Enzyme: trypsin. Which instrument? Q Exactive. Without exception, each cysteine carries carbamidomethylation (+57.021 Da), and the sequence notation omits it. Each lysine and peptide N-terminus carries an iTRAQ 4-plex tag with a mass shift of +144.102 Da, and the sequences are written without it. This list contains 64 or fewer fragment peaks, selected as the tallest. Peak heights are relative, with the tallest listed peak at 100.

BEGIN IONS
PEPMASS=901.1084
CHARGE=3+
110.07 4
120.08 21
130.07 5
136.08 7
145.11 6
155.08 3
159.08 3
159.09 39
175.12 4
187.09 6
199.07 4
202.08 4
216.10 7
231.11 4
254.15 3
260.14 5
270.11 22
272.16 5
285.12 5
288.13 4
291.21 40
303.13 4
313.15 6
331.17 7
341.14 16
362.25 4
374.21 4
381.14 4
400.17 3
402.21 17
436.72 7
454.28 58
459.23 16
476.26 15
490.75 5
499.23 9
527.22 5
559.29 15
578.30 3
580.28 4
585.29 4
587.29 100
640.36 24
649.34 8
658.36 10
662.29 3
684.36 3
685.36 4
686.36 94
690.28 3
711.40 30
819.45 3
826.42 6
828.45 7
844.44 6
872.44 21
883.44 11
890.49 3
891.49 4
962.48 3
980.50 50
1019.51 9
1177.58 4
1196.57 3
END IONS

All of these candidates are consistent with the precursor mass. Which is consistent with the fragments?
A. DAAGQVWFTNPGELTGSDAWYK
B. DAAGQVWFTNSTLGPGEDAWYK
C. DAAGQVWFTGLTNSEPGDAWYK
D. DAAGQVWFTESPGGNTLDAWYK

Answer: C
Matched fragment ions of the b and y series: 13 for A, 13 for B, 18 for C and 13 for D.

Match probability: 0.99
Matched peaks: [(587.29, "b5"), (686.36, "b6"), (454.28, "y2"), (980.50, "y7"), (291.21, "y1"), (159.09, "imm(W)"), (711.40, "y4"), (640.36, "y3"), (270.11, "PGD internal"), (872.44, "b7"), (120.08, "imm(F)"), (402.21, "b3"), (341.14, "PGDA internal"), (459.23, "b4"), (559.29, "a5"), (883.44, "y6"), (658.36, "a6"), (1019.51, "b8"), (136.08, "imm(Y)"), (216.10, "TN internal"), (331.17, "b2"), (145.11, "tag ion"), (826.42, "y5"), (844.44, "a7"), (272.16, "TGL internal"), (260.14, "b1"), (490.75, "y7 2+"), (527.22, "PGDAW internal"), (285.12, "TNS-H2O internal"), (1177.58, "b10"), (374.21, "a3"), (303.13, "TNS internal"), (202.08, "NS internal"), (254.15, "TGL-H2O internal"), (155.08, "PG internal"), (690.28, "PGDAWY internal"), (1196.57, "y9"), (962.48, "y7-H2O"), (159.08, "TG internal")]